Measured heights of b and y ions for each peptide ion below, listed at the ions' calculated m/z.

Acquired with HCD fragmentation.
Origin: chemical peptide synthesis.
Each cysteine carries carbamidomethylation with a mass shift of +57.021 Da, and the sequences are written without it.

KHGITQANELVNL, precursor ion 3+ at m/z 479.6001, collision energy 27
1092.580 0.084 "b10";
979.496 0.133 "b9";
736.410 0.033 "b7";
653.349 0.098 "b12^2";
596.328 0.237 "b11^2";
546.793 0.678 "b10^2";
490.251 1.000 "b9^2";
436.267 0.032 "b4";
425.730 0.077 "b8^2";
266.161 0.020 "b2";
246.145 0.228 "y2";
132.102 0.309 "y1"

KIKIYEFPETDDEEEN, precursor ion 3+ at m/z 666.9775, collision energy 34
1364.710 0.015 "b11";
1249.683 0.018 "b10";
1148.635 0.039 "b9";
922.540 0.190 "b7";
869.415 0.055 "b14^2";
804.893 0.058 "b13^2";
775.471 0.080 "b6";
740.372 0.120 "b12^2";
682.858 0.051 "b11^2";
646.429 0.033 "b5";
625.345 0.020 "b10^2";
574.821 0.041 "b9^2";
510.300 0.033 "b8^2";
483.365 0.044 "b4";
461.773 0.014 "b7^2";
370.281 0.031 "b3";
262.103 0.056 "y2";
242.186 0.067 "b2";
133.061 1.000 "y1"

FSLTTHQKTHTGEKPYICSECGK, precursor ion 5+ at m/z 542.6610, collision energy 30
1113.470 0.243 "y9";
853.354 0.294 "y7";
788.035 0.735 "y20^3";
764.842 0.466 "y13^2";
754.353 0.661 "y19^3";
740.270 1.000 "y6";
720.670 0.239 "y18^3";
714.318 0.251 "y12^2";
674.984 0.242 "y17^3";
632.298 0.320 "y16^3";
580.240 0.546 "y5";
557.239 0.261 "y9^2";
493.208 0.191 "y4";
370.639 0.174 "y6^2";
364.165 0.385 "y3";
235.108 0.424 "b2";
204.134 0.208 "y2";
147.113 0.297 "y1"

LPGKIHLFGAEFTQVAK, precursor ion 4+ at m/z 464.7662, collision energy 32
1163.657 0.082 "b11";
1034.615 0.090 "b10";
759.488 0.055 "b7";
693.393 0.453 "y6";
655.866 0.117 "b12^2";
646.404 0.193 "b6";
582.332 0.849 "b11^2";
546.325 1.000 "y5";
517.811 0.499 "b10^2";
482.292 0.297 "b9^2";
445.277 0.564 "y4";
396.261 0.114 "b4";
347.200 0.047 "y6^2";
323.705 0.238 "b6^2";
317.218 0.715 "y3";
273.666 0.120 "y5^2";
218.150 0.683 "y2";
211.144 0.187 "b2";
147.113 0.640 "y1"

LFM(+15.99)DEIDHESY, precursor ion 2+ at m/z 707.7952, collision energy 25
1301.499 0.204 "y10";
1233.509 0.090 "b10";
1154.431 1.000 "y9";
1146.477 0.103 "b9";
1017.435 0.054 "b8";
1007.395 0.625 "y8";
892.368 0.200 "y7";
880.376 0.046 "b7";
765.349 0.049 "b6";
763.326 0.274 "y6";
652.265 0.155 "b5";
651.253 0.723 "y10^2";
650.242 0.391 "y5";
617.258 0.335 "b10^2";
577.719 0.444 "y9^2";
573.742 0.236 "b9^2";
535.215 0.245 "y4";
523.222 0.125 "b4";
509.221 0.057 "b8^2";
408.195 0.199 "b3";
398.156 0.039 "y3";
269.113 0.249 "y2";
261.160 0.669 "b2";
182.081 0.297 "y1"

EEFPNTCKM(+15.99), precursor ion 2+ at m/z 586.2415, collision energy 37
913.391 0.105 "y7";
766.322 0.786 "y6";
669.269 0.410 "y5";
555.227 0.339 "y4";
457.199 0.068 "y7^2";
454.179 0.295 "y3";
383.665 0.496 "y6^2";
294.148 0.419 "y2";
259.092 1.000 "b2";
166.053 0.264 "y1"

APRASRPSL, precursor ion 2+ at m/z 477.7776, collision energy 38
630.357 1.000 "y6";
559.320 0.318 "y5";
442.259 0.328 "y8^2";
412.230 0.730 "b8^2";
325.198 0.171 "b3";
320.188 0.727 "b6^2";
316.187 0.587 "y3";
219.134 0.403 "y2";
169.097 0.235 "b2";
132.102 0.512 "y1"

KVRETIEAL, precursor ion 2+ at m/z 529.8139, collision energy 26
930.525 0.072 "y8";
927.526 0.225 "b8";
856.489 0.395 "b7";
831.457 0.052 "y7";
727.446 0.173 "b6";
464.267 1.000 "b8^2";
428.748 0.399 "b7^2";
384.272 0.020 "b3";
364.227 0.049 "b6^2";
332.182 0.051 "y3";
203.139 0.297 "y2";
132.102 0.276 "y1"

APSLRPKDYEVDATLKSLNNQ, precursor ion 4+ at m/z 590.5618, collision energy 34
1442.727 0.032 "b13";
1371.690 0.037 "b12";
1256.663 0.045 "b11";
1157.595 0.121 "b10";
1028.552 0.046 "b9";
936.497 0.070 "b17^2";
917.505 0.027 "y8";
892.981 0.033 "b16^2";
865.489 0.176 "b8";
828.933 0.210 "b15^2";
816.457 0.059 "y7";
772.391 0.295 "b14^2";
763.401 0.372 "y20^3";
750.462 0.070 "b7";
738.390 0.032 "b20^3";
721.867 0.281 "b13^2";
703.373 0.143 "y6";
700.376 0.041 "b19^3";
686.349 1.000 "b12^2";
666.344 0.032 "y12^2";
662.362 0.040 "b18^3";
628.835 0.313 "b11^2";
624.667 0.057 "b17^3";
612.311 0.023 "y16^3";
579.301 0.548 "b10^2";
525.314 0.383 "b5";
514.780 0.102 "b9^2";
457.902 0.097 "b12^3";
433.248 0.064 "b8^2";
375.162 0.042 "y3";
369.213 0.027 "b4";
263.161 0.020 "b5^2";
261.119 0.199 "y2";
256.129 0.118 "b3";
169.097 0.322 "b2";
147.076 0.732 "y1"

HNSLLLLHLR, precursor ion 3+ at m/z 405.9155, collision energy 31
764.514 0.172 "y6";
678.393 0.268 "b6";
651.430 0.523 "y5";
565.309 0.632 "b5";
538.346 0.966 "y4";
452.225 0.442 "b4";
425.262 0.904 "y3";
339.141 0.195 "b3";
326.219 0.051 "y5^2";
288.203 1.000 "y2";
269.677 0.129 "y4^2";
252.109 0.240 "b2";
213.135 0.354 "y3^2";
175.119 0.687 "y1"

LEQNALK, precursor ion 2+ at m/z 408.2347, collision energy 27
702.378 0.637 "y6";
573.336 0.469 "y5";
445.277 0.065 "y4";
260.197 0.127 "y2";
243.134 0.220 "b2";
147.113 1.000 "y1"

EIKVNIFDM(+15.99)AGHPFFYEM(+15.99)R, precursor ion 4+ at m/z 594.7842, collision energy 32
1199.530 0.020 "y9";
1142.509 0.026 "y8";
1005.450 1.000 "y7";
959.520 0.024 "b8";
908.397 0.107 "y6";
840.353 0.308 "y13^2";
766.818 0.924 "y12^2";
761.329 0.308 "y5";
712.001 0.019 "y17^3";
709.305 0.380 "y11^2";
636.280 0.235 "y15^3";
635.787 0.297 "y10^2";
614.260 0.240 "y4";
600.269 0.103 "y9^2";
584.340 0.424 "b5";
571.758 0.121 "y8^2";
560.571 0.041 "y13^3";
503.229 0.282 "y7^2";
473.206 0.020 "y11^3";
470.297 0.067 "b4";
451.197 0.141 "y3";
371.229 0.021 "b3";
322.154 0.238 "y2";
307.634 0.016 "y4^2";
243.134 0.022 "b2";
175.119 0.104 "y1"